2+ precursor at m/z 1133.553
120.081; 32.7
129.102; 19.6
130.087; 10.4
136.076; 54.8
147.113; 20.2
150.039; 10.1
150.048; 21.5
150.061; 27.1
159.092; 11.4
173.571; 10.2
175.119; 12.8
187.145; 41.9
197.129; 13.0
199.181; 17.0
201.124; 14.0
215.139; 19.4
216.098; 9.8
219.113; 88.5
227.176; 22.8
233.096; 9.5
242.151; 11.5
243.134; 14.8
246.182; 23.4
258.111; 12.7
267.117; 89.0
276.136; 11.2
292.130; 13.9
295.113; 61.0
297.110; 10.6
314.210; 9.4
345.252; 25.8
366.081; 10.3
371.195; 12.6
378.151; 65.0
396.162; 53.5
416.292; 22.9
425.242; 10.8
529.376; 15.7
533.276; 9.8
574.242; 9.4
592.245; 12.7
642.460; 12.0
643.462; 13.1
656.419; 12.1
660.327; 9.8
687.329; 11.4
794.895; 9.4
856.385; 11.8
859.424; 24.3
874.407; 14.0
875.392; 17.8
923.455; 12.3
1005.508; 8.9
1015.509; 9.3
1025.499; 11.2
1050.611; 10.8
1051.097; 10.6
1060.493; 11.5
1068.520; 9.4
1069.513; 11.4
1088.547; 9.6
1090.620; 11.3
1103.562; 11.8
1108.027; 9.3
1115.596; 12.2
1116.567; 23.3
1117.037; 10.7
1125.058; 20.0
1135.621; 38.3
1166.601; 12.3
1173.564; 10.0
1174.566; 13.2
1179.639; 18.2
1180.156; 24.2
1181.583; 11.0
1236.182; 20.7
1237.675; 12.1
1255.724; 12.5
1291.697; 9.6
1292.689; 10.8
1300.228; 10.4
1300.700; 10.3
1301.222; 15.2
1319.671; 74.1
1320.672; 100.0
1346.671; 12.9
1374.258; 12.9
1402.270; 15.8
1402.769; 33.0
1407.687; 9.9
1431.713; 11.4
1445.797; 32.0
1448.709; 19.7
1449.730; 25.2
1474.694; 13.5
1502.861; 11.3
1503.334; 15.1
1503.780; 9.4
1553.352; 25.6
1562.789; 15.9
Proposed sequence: LLC[Methylthio]ESLLEPGC[Methylthio]QLESLWIK
Reliability: 90%
Lower-ranked matches: none found
Elemental formula: C100H164N22O29S4
Calculated mass: 2265.0917 Da
Backbone bonds with an ion: 5 of 18
Taxon: Mus musculus
Observed mass: 2265.091 Da
Ion assignments:
mz,ion
147.113,y(1)
1319.671,y(11)
660.327,y(11) 2+
1448.709,y(12)
227.176,b(2)
592.245,b(5)
129.102,y(1)-H2O
130.087,y(1)-NH3
574.242,b(5)-H2O
687.329,b(6)-H2O
199.181,a(2)
1125.058,precursor-NH3 2+
159.092,W immonium
1320.672,y(11) isotope

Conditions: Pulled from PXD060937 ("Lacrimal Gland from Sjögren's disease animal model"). Organism: Mus musculus. Digestion protease: trypsin. Fragmentation by HCD; spectra measured on Orbitrap Fusion ETD.